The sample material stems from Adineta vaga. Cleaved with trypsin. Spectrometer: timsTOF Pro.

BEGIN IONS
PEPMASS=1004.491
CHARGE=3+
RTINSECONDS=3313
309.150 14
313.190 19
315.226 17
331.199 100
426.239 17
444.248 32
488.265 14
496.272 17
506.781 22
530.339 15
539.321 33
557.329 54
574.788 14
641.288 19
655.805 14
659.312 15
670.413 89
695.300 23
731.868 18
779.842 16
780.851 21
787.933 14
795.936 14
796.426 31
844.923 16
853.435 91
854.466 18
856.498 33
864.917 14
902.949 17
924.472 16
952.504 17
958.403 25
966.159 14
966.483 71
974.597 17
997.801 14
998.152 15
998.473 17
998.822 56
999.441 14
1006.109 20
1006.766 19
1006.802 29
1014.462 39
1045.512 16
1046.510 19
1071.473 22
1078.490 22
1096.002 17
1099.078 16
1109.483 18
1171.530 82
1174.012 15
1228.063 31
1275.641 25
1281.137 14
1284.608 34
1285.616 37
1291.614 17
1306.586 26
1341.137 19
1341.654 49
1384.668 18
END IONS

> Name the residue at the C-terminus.
Residue: lysine (K).

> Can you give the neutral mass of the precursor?
Subtract 1.00728 from the m/z and multiply the result by 3: 3010.451 Da.

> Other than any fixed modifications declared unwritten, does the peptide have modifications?
Yes, it bears carbamidomethylation on C22.

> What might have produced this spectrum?
#1 DKSIIIWQLNNQHDPTGESTSC[+57.0215]GVPSK (confidence 0.99)

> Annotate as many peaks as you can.
331.199 is y3, 853.435 is b14^2, 670.413 is b6, 1171.530 is y21^2, 998.822 is prec-NH3^3, 557.329 is b5, 1014.462 is y19^2, 1284.608 is y23^2, 856.498 is b7, 539.321 is b5-H2O, 444.248 is b4, 1228.063 is y22^2, 1306.586 is y13, 1078.490 is y20^2, 1341.137 is b24^2, 313.190 is y3-H2O, 1384.668 is y25^2, 426.239 is b4-H2O, 998.473 is prec-H2O^3, 1291.614 is b23^2, 952.504 is b16^2, 779.842 is y15^2, 1045.512 is b18^2, 844.923 is b14-NH3^2, 795.936 is b13^2

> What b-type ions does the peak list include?
b4, b5, b6, b7, b13, b14, b16, b18, b23 and b24.

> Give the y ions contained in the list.
y3, y13, y15, y19, y20, y21, y22, y23 and y25.